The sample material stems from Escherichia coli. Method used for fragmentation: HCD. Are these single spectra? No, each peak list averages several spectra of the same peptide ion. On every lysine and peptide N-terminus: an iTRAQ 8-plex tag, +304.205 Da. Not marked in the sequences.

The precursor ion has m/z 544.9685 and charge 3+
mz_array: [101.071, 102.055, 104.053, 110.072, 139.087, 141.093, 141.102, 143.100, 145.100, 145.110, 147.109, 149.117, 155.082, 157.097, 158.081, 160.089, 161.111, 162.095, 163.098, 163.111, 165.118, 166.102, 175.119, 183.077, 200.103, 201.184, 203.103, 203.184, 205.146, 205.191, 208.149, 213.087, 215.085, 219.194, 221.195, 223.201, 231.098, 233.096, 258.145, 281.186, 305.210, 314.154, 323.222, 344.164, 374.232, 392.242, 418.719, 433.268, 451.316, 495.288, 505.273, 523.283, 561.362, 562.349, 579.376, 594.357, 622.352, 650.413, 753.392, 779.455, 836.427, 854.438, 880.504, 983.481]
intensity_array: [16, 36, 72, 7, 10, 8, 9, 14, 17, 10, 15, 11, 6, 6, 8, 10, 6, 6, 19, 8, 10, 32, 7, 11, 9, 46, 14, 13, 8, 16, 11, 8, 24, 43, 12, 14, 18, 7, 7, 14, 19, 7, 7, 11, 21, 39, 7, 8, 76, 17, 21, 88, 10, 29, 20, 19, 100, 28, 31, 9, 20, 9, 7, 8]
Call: SMVMTEAQK [99%]
Modified residues: only the fixed ones; Elemental formula: C55[13C]14H121N17[15N]2O21S2; Calculated monoisotopic mass: 1631.8836 Da; Residues whose order the peaks leave open: none
Peak labels: 101.071 imm Q | 102.055 imm E | 104.053 imm M | 200.103 int. AQ | 203.103 int. TE-CO | 213.087 int. TE-H2O | 215.085 int. MT-H2O | 231.098 int. TE | 233.096 int. MT | 305.210 tag ion | 392.242 b1 | 451.316 y1 | 495.288 a2 | 505.273 b2-H2O | 523.283 b2 | 561.362 y2-H2O | 562.349 y2-NH3 | 579.376 y2 | 594.357 a3 | 622.352 b3 | 650.413 y3 | 753.392 b4 | 779.455 y4 | 836.427 b5-H2O | 854.438 b5 | 880.504 y5 | 983.481 b6